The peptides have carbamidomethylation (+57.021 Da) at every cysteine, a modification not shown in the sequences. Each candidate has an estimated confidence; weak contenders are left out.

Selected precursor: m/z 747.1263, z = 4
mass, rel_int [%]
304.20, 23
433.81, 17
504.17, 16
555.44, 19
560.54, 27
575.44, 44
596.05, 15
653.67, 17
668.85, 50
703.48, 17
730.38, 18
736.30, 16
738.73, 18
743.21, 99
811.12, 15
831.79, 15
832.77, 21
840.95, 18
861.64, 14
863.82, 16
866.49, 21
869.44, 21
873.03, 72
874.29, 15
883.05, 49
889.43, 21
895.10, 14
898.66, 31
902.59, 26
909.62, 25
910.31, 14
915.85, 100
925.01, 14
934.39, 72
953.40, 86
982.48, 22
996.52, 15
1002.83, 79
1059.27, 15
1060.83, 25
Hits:
1) KLEGEIQAIHADLDETLNEYKAAEER	very high
Modifications: none
Calculated monoisotopic mass: 2984.4727 Da
Error: +1.1 ppm
Share of listed intensity explained: 61%
Backbone bonds with an ion: 13 of 25
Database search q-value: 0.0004
Protein's organism: Caenorhabditis elegans
Fragment annotation: 304.20 is y2; 504.17 is y4; 575.44 is y5; 703.48 is y6; 866.49 is y7; 433.81 is y7++; 840.95 is y14++; 898.66 is y15++; 934.39 is y16++; 1002.83 is y17++; 668.85 is y17+++; 1059.27 is y18++; 730.38 is y19+++; 915.85 is y24+++; 953.40 is y25+++; 869.44 is b8; 982.48 is b9; 560.54 is b10++; 596.05 is b11++; 653.67 is b12++; 1060.83 is b19++; 895.10 is b24+++

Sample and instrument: Sample origin: Caenorhabditis elegans. Experimental condition: strain: N2; genotype: wild type; material: whole worms; time: young adult; extract: amyloid enrichment (water-recovered, NaCl-precipitated insoluble fraction). Enzyme used for proteolysis: trypsin. The instrument was Orbitrap Fusion Lumos, and the fragmentation method was HCD. MS2 resolution: low (0.5 m/z tolerance).